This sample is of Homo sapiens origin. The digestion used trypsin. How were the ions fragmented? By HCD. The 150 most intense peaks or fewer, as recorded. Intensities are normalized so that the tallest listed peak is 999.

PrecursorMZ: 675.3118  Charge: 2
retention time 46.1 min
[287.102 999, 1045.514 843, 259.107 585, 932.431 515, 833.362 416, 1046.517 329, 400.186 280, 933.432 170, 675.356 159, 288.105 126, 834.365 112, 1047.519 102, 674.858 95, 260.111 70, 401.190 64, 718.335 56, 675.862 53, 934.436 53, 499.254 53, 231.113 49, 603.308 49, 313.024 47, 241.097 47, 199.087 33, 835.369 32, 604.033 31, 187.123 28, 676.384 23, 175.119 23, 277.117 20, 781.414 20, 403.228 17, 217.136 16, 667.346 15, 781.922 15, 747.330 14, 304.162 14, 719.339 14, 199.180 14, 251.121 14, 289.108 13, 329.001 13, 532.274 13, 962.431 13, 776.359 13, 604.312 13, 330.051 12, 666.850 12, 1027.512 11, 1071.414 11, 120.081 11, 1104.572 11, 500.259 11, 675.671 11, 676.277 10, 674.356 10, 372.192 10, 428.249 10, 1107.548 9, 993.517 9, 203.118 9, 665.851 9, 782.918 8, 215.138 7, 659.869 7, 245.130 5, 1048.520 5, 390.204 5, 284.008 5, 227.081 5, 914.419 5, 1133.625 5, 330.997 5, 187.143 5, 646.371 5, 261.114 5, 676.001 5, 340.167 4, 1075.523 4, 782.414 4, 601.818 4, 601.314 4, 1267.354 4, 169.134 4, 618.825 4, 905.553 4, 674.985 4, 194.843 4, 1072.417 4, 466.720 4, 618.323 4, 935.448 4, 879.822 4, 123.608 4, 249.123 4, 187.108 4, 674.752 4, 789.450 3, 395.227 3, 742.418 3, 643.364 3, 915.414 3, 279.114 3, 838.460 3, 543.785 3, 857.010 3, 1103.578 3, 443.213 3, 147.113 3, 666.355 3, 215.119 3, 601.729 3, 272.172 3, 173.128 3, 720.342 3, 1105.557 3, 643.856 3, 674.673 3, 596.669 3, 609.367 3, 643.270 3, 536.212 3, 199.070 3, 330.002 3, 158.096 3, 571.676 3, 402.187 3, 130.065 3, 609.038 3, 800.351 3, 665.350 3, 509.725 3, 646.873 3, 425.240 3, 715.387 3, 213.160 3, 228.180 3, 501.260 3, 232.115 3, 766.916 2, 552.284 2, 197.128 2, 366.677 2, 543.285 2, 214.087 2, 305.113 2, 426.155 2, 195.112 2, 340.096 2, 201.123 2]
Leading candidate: (ac)-DFLVDDAEVER [0.99]
PTMs: acetylation on the N-terminus
Molecular formula: C58H88N14O23
Matched intensity: 71%
Bond coverage: 9 of 10
From protein: bMERB domain-containing protein 1 (BMERB1, Q96MC5)
Species: Homo sapiens
Order not fixed by the main ion series: D1-F2
Fragment matches: 175.119 (y_1), 304.162 (y_2), 403.228 (y_3), 532.274 (y_4), 603.308 (y_5), 718.335 (y_6), 833.362 (y_7), 932.431 (y_8), 466.720 (y_8^2), 1045.514 (y_9), 305.113 (b_2), 914.419 (y_8-18), 1027.512 (y_9-18), 287.102 (b_2-18), 400.186 (b_3-18), 499.254 (b_4-18), 800.351 (b_7-18), 277.117 (a_2), 390.204 (a_3), 213.160 (int(LV)), 443.213 (int(LVDD)), 120.081 (Imm-F), 288.105 (b_2-18 M+1), 289.108 (b_2-18 M+2), 401.190 (b_3-18 M+1), 500.259 (b_4-18 M+1), 501.260 (b_4-18 M+2), 604.312 (y_5 M+1), 719.339 (y_6 M+1), 720.342 (y_6 M+2), 834.365 (y_7 M+1), 835.369 (y_7 M+2), 933.432 (y_8 M+1), 934.436 (y_8 M+2), 935.448 (y_8 M+3), 1046.517 (y_9 M+1), 1047.519 (y_9 M+2), 1048.520 (y_9 M+3)